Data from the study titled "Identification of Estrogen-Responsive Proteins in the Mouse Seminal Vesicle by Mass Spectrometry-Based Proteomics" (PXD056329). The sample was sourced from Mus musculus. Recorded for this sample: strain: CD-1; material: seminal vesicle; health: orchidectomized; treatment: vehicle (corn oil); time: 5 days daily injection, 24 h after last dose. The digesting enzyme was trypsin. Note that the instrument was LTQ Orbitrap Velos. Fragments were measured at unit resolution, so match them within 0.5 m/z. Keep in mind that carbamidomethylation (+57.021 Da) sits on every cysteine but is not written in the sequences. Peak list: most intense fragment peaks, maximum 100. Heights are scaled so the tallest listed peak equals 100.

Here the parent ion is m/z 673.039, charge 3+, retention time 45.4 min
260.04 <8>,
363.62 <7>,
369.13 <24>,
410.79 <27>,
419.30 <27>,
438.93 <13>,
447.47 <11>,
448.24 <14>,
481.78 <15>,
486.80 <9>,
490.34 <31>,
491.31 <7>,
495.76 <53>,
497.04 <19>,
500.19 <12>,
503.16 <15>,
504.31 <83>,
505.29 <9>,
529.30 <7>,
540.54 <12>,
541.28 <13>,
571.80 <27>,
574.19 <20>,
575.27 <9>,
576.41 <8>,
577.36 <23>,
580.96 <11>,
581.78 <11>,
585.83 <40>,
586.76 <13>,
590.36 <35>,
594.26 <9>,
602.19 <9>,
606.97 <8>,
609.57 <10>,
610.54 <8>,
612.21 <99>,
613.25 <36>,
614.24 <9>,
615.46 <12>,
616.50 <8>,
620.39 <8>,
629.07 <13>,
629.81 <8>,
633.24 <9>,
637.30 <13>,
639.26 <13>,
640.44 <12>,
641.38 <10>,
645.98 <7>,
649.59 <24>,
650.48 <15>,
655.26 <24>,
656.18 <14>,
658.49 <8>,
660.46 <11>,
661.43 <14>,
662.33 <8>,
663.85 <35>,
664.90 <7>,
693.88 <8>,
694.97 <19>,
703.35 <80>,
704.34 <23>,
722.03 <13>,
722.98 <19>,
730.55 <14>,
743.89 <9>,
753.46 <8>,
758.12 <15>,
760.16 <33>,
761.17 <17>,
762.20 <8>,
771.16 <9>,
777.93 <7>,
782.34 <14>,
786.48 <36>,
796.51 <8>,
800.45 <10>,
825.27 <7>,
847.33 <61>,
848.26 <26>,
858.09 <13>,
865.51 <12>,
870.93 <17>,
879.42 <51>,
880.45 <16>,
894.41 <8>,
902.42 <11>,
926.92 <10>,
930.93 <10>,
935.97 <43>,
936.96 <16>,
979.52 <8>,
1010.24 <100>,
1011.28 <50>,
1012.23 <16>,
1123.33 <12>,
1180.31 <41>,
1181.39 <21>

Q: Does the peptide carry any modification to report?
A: Nope.

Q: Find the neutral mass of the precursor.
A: Multiplying (m/z − 1.00728) by 3 gives a neutral mass of 2016.095 Da.

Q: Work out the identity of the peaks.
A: y2 260.04, y4 503.16, y5 574.19, y6 760.16, y7 847.33, y8 1010.24, y9 1123.33, y10 1180.31, y10++ 590.36, y12++ 703.35, y14++ 825.27, y16++ 930.93, b3 369.13, b5 612.21, b7++ 419.30, b8 894.41, b9++ 504.31, b10++ 585.83, b14++ 786.48, b15++ 879.42, b16++ 935.97, b5-H2O 594.26, b11-H2O++ 620.39, y5 M+1 575.27, b5 M+1 613.25, y6 M+1 761.17, y7 M+1 848.26, y8 M+1 1011.28, y10 M+1 1181.39

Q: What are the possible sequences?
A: RIVKDPQGIYSWAGWIK
Match probability: 0.99

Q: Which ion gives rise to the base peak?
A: For m/z 1010.24, the assignment is y8: the last 8 residues (YSWAGWIK), charge 1+.

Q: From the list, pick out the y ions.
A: y2, y4, y5, y6, y7, y8, y9, y10, y12, y14 and y16.

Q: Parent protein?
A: 9530003J23Rik protein (Lyz3, Q8BM26), residues 119 to 135.

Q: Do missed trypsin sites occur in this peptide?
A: 2, C-terminal to R1 and K4.